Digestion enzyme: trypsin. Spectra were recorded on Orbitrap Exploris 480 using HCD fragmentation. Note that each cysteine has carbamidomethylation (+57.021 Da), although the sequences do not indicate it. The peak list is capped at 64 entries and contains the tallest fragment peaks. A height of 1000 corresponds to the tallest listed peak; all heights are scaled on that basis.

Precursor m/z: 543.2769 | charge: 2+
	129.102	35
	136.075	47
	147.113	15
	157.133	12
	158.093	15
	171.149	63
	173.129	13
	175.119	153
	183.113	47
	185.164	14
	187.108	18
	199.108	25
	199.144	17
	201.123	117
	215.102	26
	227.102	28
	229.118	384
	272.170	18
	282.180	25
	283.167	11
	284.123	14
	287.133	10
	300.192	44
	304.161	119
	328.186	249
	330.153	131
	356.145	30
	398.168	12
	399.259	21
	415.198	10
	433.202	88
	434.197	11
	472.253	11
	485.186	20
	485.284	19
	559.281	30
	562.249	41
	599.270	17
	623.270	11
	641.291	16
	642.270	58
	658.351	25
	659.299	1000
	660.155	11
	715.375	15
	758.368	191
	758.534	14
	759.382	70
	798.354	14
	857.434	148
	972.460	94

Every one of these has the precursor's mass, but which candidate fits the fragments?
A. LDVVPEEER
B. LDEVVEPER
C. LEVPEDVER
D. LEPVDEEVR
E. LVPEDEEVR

A, that is, LDVVPEEER. Number of matched b and y ions: 11 for A, 5 for B, 3 for C, 2 for D and 2 for E.

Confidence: almost certain
Assigned peaks:
158.093	y1-NH3+
171.149	internal VV-CO
175.119	y1+
187.108	internal DV-CO
199.108	internal PE-CO
199.144	internal VV
201.123	a2+
215.102	internal DV
227.102	internal PE
229.118	b2+
287.133	y2-NH3+
300.192	a3+
304.161	y2+
328.186	b3+
330.153	y5++
356.145	internal PEE
433.202	y3+
485.186	internal PEEE
562.249	y4+
641.291	y5-H2O+
642.270	y5-NH3+
659.299	y5+
758.368	y6+
857.434	y7+
972.460	y8+